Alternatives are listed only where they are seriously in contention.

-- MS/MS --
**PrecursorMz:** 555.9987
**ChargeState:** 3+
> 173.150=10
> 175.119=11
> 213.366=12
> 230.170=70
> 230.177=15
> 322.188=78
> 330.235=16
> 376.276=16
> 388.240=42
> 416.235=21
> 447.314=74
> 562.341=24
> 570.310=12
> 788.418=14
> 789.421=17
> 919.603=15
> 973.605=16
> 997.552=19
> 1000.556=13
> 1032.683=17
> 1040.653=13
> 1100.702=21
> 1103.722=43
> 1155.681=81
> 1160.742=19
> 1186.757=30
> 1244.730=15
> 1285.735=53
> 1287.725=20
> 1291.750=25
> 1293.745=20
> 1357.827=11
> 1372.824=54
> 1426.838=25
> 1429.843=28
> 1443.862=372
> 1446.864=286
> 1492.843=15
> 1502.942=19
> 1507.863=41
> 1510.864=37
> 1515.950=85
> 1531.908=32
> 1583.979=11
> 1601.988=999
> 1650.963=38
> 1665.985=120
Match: (tmt)-GEM(ox)ALK(tmt)DAK(tmt)
Confidence in the match: 90%
Molecular formula: C64[13C]12H131N14[15N]3O21S | Precursor error: +0.2 ppm | Matched intensity: 19% | Cleavages seen: 7 of 8 | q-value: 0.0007 | Measured neutral mass: 1664.974 Da
Annotation: cleaved tag = 230.170, y1 = 376.276, a2 = 388.240, b2 = 416.235, y2 = 447.314, y3 = 562.341, b4-CH4SO = 570.310, y4 = 919.603, y5 = 1032.683, b6-CH4SO = 1040.653, y6 = 1103.722, b7-CH4SO = 1155.681, y7-CH4SO = 1186.757, precursor = 1665.985

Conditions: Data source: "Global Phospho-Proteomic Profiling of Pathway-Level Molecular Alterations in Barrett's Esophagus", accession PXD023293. The analysed material came from Homo sapiens. Sample conditions: material: esophageal biopsy; multiplexed: Barrett's esophagus, paired adjacent normal and non-Barrett's control biopsies. The peptides result from digestion with trypsin. Instrument = Q Exactive HF-X. Fragment peaks have been charge-reduced to 1+ wherever their charge could be determined.